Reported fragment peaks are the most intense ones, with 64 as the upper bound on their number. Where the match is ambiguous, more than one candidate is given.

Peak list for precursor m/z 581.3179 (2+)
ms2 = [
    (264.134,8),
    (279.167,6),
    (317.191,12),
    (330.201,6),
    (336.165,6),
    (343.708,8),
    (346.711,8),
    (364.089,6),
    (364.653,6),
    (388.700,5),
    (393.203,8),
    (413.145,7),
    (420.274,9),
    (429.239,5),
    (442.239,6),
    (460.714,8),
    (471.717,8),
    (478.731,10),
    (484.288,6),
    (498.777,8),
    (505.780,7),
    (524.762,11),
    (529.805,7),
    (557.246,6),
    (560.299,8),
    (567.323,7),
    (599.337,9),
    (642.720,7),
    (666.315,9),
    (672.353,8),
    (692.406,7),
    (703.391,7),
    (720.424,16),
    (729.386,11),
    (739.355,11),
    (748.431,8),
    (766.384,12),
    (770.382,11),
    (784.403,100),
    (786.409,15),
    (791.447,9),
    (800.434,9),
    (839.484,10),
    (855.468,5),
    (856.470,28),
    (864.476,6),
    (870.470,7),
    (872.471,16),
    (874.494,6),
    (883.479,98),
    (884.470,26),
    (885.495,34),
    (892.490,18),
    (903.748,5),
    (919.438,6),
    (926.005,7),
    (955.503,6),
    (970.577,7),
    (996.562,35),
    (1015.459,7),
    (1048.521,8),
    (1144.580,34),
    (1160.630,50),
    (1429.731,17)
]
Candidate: LYHRVDVIF
How sure: near certain
Molecular formula: C56H84N14O13; Calculated monoisotopic mass: 1160.6342 Da; Explained intensity: 41%; Backbone bonds with an ion: 6 of 8; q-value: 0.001; Protein match: Ubiquitin carboxyl-terminal hydrolase 7 (USP7, Q93009); Residues: 790-798; Observed mass: 1160.621 Da; Residues whose order the peaks leave open: R4-D6
Peak labels: 279.167 [y2]; 442.239 [b7++]; 498.777 [b8++]; 524.762 [y8++]; 748.431 [y6]; 766.384 [b6-H2O]; 784.403 [b6]; 855.468 [a7]; 883.479 [b7]; 884.470 [b7 isotope]; 885.495 [y7]; 996.562 [b8]; 1048.521 [y8]

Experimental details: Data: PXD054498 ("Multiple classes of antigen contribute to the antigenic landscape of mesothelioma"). Sample: Homo sapiens. The sample: material: pleural effusion cells; clinical group: epithelioid malignant pleural mesothelioma; extract: HLA class I peptides (W6/32 immunoprecipitation). A protease was not used on the sample before the peptides were measured. The measurements were made on Bruker Daltonics timsTOF series.